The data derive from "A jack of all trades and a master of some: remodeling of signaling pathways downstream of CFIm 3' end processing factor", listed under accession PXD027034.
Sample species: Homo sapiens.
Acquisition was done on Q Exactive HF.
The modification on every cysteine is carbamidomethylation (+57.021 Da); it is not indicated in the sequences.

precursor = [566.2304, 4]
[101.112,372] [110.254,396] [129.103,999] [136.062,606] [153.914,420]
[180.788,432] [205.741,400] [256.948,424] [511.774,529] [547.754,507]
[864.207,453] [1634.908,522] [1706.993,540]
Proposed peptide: not identified